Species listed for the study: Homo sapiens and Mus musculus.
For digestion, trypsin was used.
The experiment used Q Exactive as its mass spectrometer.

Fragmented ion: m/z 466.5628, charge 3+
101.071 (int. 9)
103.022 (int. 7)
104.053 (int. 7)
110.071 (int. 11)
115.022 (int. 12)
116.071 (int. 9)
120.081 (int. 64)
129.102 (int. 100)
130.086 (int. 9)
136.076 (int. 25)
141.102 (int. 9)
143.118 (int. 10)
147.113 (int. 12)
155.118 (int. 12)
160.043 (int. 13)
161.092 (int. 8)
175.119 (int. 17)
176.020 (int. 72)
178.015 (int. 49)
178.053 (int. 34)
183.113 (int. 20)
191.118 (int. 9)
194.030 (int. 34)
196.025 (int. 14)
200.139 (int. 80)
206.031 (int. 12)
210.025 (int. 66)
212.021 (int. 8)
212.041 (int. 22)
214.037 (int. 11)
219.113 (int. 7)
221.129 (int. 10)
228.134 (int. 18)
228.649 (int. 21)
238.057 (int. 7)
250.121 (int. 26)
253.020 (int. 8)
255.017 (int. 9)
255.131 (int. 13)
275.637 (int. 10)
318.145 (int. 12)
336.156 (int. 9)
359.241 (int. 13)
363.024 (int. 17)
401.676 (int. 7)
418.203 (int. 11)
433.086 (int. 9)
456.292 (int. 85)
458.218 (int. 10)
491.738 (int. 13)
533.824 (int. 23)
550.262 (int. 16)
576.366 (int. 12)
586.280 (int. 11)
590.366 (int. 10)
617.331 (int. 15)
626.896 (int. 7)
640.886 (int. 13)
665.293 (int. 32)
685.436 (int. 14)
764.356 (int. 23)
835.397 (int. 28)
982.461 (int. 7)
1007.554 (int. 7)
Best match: NLSTFAVDGKDCK
Confidence in the match: very strong, 99%
PTMs: none; Chemical formula: C59H96N16O21S; Monoisotopic mass: 1396.6657 Da; Explained intensity: 36%; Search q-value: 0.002; Measured neutral mass: 1396.667 Da; Order not shown by the fragments: N1-L2, S3-T4, G9-D11
Ions assigned: 120.081 (immonium F) | 129.102 (y1-H2O) | 130.086 (y1-NH3) | 147.113 (y1) | 200.139 (a2) | 228.134 (b2) | 250.121 (y2) | 275.637 (y5²⁺) | 318.145 (int. STF-H2O) | 336.156 (int. STF) | 418.203 (y8²⁺) | 491.738 (y9²⁺) | 550.262 (y5) | 665.293 (y6) | 764.356 (y7) | 835.397 (y8) | 982.461 (y9)